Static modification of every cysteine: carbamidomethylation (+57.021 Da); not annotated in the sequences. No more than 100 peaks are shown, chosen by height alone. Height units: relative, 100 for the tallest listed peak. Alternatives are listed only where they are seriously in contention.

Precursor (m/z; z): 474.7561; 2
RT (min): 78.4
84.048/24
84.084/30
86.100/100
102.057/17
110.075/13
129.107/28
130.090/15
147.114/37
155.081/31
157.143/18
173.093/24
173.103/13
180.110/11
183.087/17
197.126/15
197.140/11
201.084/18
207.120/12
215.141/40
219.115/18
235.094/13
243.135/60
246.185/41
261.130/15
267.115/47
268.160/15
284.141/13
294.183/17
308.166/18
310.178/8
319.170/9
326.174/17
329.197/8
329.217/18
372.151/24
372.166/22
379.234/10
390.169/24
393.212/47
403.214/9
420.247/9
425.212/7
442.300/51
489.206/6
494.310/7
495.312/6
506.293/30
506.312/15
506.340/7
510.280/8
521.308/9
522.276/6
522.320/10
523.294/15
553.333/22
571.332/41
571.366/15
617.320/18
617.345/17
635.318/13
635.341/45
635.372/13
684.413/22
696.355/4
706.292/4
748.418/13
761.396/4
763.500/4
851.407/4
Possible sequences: {"EAIEIM[+15.9949]VK": "99%"}
Modifications: oxidation on M6; Elemental formula: C41H73N9O14S; Calculated monoisotopic mass: 947.4998 Da; Error: -2.2 ppm; Matched intensity: 25%; Backbone bonds with an ion: 6 of 7; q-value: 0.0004; Protein: ATP-dependent zinc metalloprotease FtsH (ftsH, P71408); Protein's organism: Helicobacter pylori; Precursor neutral mass: 947.498 Da; Residues whose order the peaks leave open: E1-A2
Identified fragments: 442.300 (y4-CH4SO); 393.212 (y3); 635.341 (y5); 246.185 (y2); 147.114 (y1); 506.293 (y4); 173.093 (a2); 201.084 (b2); 329.217 (y3-CH4SO); 617.320 (y5-H2O); 748.418 (y6)

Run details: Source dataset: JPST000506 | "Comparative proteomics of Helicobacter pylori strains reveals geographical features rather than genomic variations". Protein cleavage by trypsin.